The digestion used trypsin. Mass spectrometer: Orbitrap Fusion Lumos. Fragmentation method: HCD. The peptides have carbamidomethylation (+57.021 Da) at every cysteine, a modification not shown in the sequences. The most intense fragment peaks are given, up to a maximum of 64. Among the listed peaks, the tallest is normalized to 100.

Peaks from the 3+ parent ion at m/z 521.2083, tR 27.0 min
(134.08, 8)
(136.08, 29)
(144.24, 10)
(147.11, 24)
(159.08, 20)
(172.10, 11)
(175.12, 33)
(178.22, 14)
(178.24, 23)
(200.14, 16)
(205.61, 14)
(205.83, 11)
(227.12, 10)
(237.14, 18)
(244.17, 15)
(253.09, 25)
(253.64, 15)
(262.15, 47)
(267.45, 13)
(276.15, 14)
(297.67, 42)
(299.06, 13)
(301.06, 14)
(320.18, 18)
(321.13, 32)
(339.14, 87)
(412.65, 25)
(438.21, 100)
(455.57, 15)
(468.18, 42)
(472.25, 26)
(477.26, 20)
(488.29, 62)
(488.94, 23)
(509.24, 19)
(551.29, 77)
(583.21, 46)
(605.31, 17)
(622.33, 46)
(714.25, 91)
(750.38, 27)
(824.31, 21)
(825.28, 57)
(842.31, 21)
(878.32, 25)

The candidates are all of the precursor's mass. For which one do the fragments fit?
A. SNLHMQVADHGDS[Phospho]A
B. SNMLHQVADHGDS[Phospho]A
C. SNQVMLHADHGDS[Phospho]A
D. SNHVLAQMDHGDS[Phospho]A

Option D, SNHVLAQMDHGDS[Phospho]A. b and y ions matched to peaks: 0 for A, 0 for B, 0 for C and 6 for D.

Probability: 99%
Fragment ions:
y2-H3PO4+	159.08
internal HV	237.14
internal DH	253.09
b5++	276.15
b3-H2O+	321.13
b3+	339.14
b4+	438.21
y5-H3PO4+	468.18
b5+	551.29
y6-H3PO4+	583.21
b6-NH3+	605.31
b6+	622.33
y7-H3PO4+	714.25
b7+	750.38
y8-H3PO4+	842.31